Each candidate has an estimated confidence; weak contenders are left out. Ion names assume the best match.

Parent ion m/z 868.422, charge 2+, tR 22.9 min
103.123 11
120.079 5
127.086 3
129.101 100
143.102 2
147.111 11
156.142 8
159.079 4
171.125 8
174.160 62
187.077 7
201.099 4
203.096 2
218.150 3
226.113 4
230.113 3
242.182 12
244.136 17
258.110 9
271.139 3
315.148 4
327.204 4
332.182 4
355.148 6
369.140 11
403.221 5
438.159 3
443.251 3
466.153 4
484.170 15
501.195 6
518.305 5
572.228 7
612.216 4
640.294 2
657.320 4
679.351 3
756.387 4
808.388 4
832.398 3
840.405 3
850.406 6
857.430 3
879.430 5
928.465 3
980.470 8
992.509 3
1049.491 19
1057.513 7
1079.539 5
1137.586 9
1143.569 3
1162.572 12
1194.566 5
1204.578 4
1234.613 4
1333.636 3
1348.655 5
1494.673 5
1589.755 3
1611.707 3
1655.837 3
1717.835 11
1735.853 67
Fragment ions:
* 147.111 = y1+ +K
* 218.150 = y2+ +A
* 679.351 = y6+
* 808.388 = y7+ +E
* 879.430 = y8+ +A
* 980.470 = y9+ +T
* 1079.539 = y10+ +V
* 1194.566 = y11+ +D
* 1494.673 = y14+ +NGE
* 242.182 = b2+ +KL
* 657.320 = b6+
* 756.387 = b7+ +V
* 857.430 = b8+ +T
* 928.465 = b9+ +A
* 1057.513 = b10+ +E
* 1204.578 = b11+ +F
* 1333.636 = b12+ +E
* 1589.755 = b15+ +ANA
* 129.101 = y1-H2O+
* 640.294 = b6-NH3+
* 840.405 = b8-NH3+
* 1735.853 = precursor+
* 120.079 = imm F
Match: KLNGEDVTAEFEANAK
Reliability: 0.90
PTMs: none | Bonds covered: 11 of 15 | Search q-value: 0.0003
Looks chimeric with: DAAENAISDEQFAQPK, charge 2, m/z 867.41; its peaks: b3+ 258.110, b5+ 501.195, b6+ 572.228, y9+ 1049.491, y10+ 1162.572

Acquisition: Enzymatic digestion was performed using trypsin.